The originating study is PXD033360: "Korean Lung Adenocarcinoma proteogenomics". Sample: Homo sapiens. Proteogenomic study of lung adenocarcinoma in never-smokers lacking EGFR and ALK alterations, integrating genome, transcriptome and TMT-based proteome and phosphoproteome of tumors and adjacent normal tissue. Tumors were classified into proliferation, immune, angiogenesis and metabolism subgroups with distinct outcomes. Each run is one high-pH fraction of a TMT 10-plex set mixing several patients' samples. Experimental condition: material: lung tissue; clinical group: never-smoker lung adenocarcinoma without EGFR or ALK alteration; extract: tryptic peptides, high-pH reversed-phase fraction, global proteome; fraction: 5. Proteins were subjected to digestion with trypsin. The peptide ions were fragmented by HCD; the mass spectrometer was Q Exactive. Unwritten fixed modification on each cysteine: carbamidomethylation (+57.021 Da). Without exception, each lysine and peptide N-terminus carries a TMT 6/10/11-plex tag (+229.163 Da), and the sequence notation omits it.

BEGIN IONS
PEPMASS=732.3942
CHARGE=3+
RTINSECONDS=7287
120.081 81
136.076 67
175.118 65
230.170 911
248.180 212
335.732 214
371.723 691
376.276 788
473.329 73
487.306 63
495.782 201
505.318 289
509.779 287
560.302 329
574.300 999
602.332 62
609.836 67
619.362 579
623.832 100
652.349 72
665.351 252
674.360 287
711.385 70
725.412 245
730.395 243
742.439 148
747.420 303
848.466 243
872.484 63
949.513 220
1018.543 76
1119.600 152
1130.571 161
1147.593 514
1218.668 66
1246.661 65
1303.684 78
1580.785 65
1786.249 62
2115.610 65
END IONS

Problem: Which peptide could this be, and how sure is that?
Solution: LRQDFEEVTTQNEK [0.99]

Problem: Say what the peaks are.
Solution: 120.081 = F immonium; 230.170 = tag ion; 371.723 = b4++; 376.276 = y1; 487.306 = y2-H2O; 505.318 = y2; 509.779 = b6++; 574.300 = b7++; 602.332 = y3-NH3; 619.362 = y3; 623.832 = b8++; 665.351 = b9-H2O++; 674.360 = b9++; 725.412 = b4-NH3; 730.395 = y4-NH3; 742.439 = b4; 747.420 = y4; 848.466 = y5; 872.484 = b5-NH3; 949.513 = y6; 1018.543 = b6; 1119.600 = a7; 1130.571 = b7-NH3; 1147.593 = b7; 1218.668 = a8; 1246.661 = b8

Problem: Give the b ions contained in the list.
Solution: b4, b6, b7, b8 and b9.

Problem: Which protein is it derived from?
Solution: E3 ubiquitin-protein ligase BRE1A (RNF20, Q5VTR2), residues 349 to 362.